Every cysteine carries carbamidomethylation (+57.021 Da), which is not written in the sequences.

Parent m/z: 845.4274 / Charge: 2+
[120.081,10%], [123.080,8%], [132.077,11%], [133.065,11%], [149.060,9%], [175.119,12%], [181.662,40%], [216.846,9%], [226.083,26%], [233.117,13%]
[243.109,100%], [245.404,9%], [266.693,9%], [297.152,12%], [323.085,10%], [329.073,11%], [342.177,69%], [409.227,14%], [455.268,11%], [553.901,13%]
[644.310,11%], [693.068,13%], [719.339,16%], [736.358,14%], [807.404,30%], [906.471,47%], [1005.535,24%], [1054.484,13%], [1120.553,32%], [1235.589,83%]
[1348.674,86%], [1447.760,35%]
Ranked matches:
#1 NQVLDDVVAW(diox)LTER [85%]
Modified residues: dioxidation on W10
Formula: C73H116N20O26
Theoretical neutral mass: 1688.8370 Da
Precursor mass error: +1.9 ppm
Share of listed intensity explained: 72%
Cleavages seen: 9 of 13
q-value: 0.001
Taxon: Mycobacterium tuberculosis
Neutral mass: 1688.840 Da
What each peak is: y1+ at 175.119, b2-NH3+ at 226.083, b2+ at 243.109, b3+ at 342.177, b4+ at 455.268, y5-NH3+ at 719.339, y5+ at 736.358, y6+ at 807.404, y7+ at 906.471, y8+ at 1005.535, y9+ at 1120.553, y10+ at 1235.589, y11+ at 1348.674, y12+ at 1447.760

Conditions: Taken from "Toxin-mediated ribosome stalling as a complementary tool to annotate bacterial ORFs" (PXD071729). The sample material stems from Mycobacterium tuberculosis H37Rv. The sample was digested using trypsin. Source instrument: Orbitrap Eclipse.